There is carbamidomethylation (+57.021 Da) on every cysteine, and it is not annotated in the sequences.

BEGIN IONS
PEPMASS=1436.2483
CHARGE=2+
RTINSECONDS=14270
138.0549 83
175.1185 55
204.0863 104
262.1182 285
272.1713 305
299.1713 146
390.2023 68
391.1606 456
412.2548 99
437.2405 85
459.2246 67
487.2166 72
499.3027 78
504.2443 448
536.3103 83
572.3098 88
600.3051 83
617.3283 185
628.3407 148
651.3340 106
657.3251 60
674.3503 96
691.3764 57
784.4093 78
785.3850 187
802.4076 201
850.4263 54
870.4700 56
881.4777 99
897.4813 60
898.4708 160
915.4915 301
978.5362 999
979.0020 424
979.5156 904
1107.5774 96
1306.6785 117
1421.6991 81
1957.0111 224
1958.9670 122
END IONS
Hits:
1. NFEILGQLPPLEVDAQEPPGVENIPR: 0.99
Mods: none
Monoisotopic mass: 2870.4814 Da
Bonds covered: 16 of 25
Protein's organism: Homo sapiens
Fragment assignments:
978.5362	y9
391.1606	b3
504.2443	b4
979.0020	y18^2
272.1713	y2
915.4915	b8
262.1182	b2
1957.0111	y18
802.4076	b7
785.3850	b7-NH3
617.3283	b5
898.4708	b8-NH3
628.3407	y5
299.1713	int(LGQ)
1306.6785	y12
651.3340	int(PPLEVD)
412.2548	int(ILGQ)
881.4777	y8
1107.5774	y10
674.3503	b6
437.2405	int(PPLE)
536.3103	int(PPLEV)
600.3051	b5-NH3
1421.6991	y13
499.3027	y4
487.2166	b4-NH3
390.2023	int(FEI)
657.3251	b6-NH3
897.4813	b8-H2O
175.1185	y1

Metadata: Sample origin: Homo sapiens. Conditions of this sample: material: ejaculated spermatozoa. Protease for the digest: trypsin. Fragmented using HCD.